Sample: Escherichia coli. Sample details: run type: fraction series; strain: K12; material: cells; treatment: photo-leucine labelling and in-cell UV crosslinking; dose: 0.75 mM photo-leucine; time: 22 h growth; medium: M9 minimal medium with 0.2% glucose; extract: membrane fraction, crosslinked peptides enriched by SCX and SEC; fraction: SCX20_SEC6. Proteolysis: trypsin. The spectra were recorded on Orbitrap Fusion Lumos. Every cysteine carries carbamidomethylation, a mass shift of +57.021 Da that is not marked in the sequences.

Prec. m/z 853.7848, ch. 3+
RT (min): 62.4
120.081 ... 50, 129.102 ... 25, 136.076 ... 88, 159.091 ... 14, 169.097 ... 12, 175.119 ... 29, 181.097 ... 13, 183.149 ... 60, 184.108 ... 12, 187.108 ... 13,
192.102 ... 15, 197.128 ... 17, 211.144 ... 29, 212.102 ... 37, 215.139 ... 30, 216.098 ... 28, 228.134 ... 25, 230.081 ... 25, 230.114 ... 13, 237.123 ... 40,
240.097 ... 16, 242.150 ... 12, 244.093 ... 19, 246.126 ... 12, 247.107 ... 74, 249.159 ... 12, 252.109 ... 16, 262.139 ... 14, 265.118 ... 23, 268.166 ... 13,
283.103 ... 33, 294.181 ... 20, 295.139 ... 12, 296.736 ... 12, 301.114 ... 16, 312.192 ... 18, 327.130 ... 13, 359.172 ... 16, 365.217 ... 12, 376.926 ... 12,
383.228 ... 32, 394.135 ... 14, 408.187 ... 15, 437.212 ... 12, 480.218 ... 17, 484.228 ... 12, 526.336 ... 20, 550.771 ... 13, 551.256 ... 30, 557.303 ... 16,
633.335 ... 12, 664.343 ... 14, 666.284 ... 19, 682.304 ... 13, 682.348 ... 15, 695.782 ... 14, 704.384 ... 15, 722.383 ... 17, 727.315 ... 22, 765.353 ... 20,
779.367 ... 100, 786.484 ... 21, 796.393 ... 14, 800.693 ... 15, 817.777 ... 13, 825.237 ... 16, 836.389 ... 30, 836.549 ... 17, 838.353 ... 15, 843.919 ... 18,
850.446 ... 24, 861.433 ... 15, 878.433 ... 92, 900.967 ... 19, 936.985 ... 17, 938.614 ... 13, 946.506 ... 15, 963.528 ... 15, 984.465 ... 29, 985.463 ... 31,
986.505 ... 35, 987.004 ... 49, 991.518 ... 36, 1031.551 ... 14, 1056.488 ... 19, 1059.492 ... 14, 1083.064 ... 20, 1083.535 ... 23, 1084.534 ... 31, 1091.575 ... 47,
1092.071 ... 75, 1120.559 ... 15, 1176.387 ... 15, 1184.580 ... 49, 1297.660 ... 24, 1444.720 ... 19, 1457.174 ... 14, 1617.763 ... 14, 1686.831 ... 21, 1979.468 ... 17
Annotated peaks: 262.139 y2 | 984.465 y8 | 1083.535 y9 | 1184.580 y10 | 1297.660 y11 | 1444.720 y12 | 1686.831 y14 | 843.919 y14²⁺ | 986.505 y17²⁺ | 1091.575 y19²⁺ | 265.118 b2 | 129.102 y1-H2O | 484.228 y8-NH3²⁺ | 1083.064 y19-NH3²⁺ | 247.107 b2-H2O | 237.123 a2 | 244.093 internal GGE | 294.181 internal TLP-H2O | 312.192 internal TLP | 383.228 internal PLTA | 120.081 imm. F | 136.076 imm. Y | 159.091 imm. W | 985.463 y8 isotope | 987.004 y17²⁺ isotope | 1092.071 y19²⁺ isotope
Candidate: YTLPLTAINQFLTVGGEWRHDK [probable]
Mods: none
Error: +1.7 ppm
Matched intensity: 37%
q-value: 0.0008
Source protein: Colicin I receptor (cirA, P17315)
Location: 321-342
Organism: Escherichia coli
Neutral mass: 2558.333 Da